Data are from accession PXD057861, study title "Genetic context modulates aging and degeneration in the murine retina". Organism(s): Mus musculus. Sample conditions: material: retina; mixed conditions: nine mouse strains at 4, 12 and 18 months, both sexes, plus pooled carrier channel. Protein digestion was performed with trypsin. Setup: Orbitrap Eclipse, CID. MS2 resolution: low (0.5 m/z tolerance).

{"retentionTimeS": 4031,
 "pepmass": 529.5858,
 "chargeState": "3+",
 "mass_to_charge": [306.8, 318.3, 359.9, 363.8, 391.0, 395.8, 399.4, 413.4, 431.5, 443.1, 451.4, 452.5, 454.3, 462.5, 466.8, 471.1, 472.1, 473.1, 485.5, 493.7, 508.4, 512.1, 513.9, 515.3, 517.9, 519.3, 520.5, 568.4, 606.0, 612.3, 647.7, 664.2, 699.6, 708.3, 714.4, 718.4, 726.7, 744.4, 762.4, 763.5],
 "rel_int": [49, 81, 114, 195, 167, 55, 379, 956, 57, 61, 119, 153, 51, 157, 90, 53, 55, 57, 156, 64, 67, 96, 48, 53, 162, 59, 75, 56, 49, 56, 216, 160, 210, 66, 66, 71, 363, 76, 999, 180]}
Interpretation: (+304.21)-FC(+57.02)NVDDDELR, probability 0.99
Modified residues: a TMTpro tag on the N-terminus and carbamidomethylation on C2; Chemical formula: C60[13C]7H104N16[15N]2O24S; Calculated mass: 1585.7367 Da; Mass error: -0.7 ppm; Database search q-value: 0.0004; Protein: Cullin-associated NEDD8-dissociated protein 1 (Cand1, Q6ZQ38); Position in protein: 263-272; Neutral mass: 1585.736 Da; Residues whose order the peaks leave open: C2-N3, D6-R10
Assignments: 413.4 is b4(2+); 431.5 is y7(2+); 452.5 is b1; 471.1 is b5(2+); 568.4 is y9(2+); 647.7 is y5; 726.7 is b3; 762.4 is y6; 763.5 is y6 13C